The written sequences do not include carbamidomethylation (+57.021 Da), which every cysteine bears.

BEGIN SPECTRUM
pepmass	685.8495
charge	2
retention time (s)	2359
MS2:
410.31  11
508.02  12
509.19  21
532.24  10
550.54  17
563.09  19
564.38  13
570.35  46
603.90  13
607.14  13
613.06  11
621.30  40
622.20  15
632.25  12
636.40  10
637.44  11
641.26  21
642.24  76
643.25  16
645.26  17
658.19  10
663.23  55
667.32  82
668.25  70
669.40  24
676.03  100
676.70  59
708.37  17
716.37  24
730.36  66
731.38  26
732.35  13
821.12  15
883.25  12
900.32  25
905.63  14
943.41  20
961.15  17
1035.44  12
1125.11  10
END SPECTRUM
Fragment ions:
m/z 410.31: y3
m/z 509.19: y4
m/z 637.44: y5
m/z 708.37: y6
m/z 621.30: y10^2
m/z 663.23: b5
m/z 532.24: b4-18
m/z 645.26: b5-18
m/z 716.37: b6-18
m/z 943.41: b8-18
m/z 676.70: prec-18^2
Candidates, best first:
* EEYQLAQVEQK[Label:13C(6)] | 0.99
Calculated mass: 1369.6821 Da; Mass error: +1.7 ppm; Share of listed intensity explained: 26%; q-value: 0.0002; Protein: Nucleolar RNA helicase 2 (Ddx21, Q9JIK5); Taxon: Mus musculus; Residues whose order the peaks leave open: E2-L5, E9-K11

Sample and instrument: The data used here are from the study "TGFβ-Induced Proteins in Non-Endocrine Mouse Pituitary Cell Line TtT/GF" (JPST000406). Source organism: Mus musculus. Sample conditions: strain: TtT/GF; material: cultured cells; silac mix: vehicle (light) and TGFβ (heavy); fraction: fraction 2. The digestion used trypsin. The peptides were measured on LTQ Orbitrap. Fragment m/z values are accurate only to about 0.5.